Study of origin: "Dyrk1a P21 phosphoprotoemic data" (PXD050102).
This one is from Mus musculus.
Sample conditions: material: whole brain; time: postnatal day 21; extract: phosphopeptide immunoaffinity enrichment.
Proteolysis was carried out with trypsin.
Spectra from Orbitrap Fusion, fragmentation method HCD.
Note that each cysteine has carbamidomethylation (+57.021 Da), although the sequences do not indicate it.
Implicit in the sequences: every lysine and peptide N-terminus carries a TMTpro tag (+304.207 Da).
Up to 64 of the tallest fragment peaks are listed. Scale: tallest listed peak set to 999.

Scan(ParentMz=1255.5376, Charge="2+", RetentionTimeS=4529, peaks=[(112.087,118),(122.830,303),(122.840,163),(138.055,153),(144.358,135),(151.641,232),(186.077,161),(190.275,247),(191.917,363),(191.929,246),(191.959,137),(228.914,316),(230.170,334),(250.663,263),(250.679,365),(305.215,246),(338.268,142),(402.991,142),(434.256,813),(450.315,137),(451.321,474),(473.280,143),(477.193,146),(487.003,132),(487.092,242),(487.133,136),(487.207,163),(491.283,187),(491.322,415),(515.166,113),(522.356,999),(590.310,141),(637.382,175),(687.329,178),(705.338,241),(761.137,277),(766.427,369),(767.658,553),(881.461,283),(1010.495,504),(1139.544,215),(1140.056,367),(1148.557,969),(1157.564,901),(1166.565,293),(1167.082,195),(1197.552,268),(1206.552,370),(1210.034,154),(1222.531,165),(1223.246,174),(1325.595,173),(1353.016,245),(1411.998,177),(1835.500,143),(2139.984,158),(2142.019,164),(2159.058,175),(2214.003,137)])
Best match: ESS(ph)DS(ph)TNTTIEDEDAK 35% or ESS(ph)DST(ph)NTTIEDEDAK 10% or ES(ph)SDS(ph)TNTTIEDEDAK 10% or ESS(ph)DSTNT(ph)TIEDEDAK 10% or another sequence or form 35%
The peaks do not settle the modification site.
Neutral mass: 2509.061 Da
Fragment annotation, taking the likeliest candidate:
m/z 451.32: y(1)
m/z 522.36: y(2)
m/z 637.38: y(3)
m/z 766.43: y(4)
m/z 881.46: y(5)
m/z 1010.50: y(6)
m/z 434.26: b(1)
m/z 590.31: b(3)-H3PO4
m/z 705.34: b(4)-H3PO4
m/z 1206.55: p-H3PO4^2
m/z 487.21: internal IEDE
m/z 305.22: tag ion